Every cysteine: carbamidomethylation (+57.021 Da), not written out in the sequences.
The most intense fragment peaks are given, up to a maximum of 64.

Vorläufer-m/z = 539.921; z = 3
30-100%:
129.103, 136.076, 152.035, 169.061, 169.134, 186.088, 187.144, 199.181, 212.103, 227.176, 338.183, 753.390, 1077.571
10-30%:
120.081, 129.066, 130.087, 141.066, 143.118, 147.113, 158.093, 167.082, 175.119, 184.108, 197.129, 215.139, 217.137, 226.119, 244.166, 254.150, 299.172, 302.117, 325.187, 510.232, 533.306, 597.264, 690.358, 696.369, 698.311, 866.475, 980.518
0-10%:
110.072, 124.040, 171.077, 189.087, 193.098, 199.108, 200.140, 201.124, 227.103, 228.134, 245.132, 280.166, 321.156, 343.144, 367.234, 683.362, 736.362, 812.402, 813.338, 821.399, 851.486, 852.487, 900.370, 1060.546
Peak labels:
mz,ion
175.119,y1+
338.183,y2+
510.232,y4+
597.264,y5+
698.311,y6+
813.338,y7+
900.370,y8+
215.139,b2+
158.093,y1-NH3+
321.156,y2-NH3+
197.129,b2-H2O+
187.144,a2+
136.076,imm(Y)
ID: TLSTMIASDTSGDYR
ID confidence: near certain
Next best: none
Theoretical neutral mass: 1616.7352 Da | Bond coverage: 8 of 14 | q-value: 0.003 | Neutral mass: 1616.741 Da | Residues the ladder does not order: T1-L2, S3-A7, G12-D13
Looks chimeric with: GQILMPNIGYGSNKK (3+, m/z 540.63): y1+ 147.113, b2+ 186.088, b3+ 299.172, y5+ 533.306, y6+ 696.369, y7+ 753.390, y8+ 866.475, y9+ 980.518, y10+ 1077.571

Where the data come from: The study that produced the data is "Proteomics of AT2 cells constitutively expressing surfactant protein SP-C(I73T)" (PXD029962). The sample analysed here came from Mus musculus. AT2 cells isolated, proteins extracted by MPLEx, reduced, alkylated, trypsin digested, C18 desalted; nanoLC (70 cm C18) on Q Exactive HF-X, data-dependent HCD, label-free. The sample: strain: C57BL/6J; material: isolated lung alveolar type 2 cells; genotype: Sftpc I73T knock-in with Emc3 deletion in AT2 cells (I73T/CreERT;Emc3 flox/flox). The sample was digested using trypsin. Fragmentation used: HCD.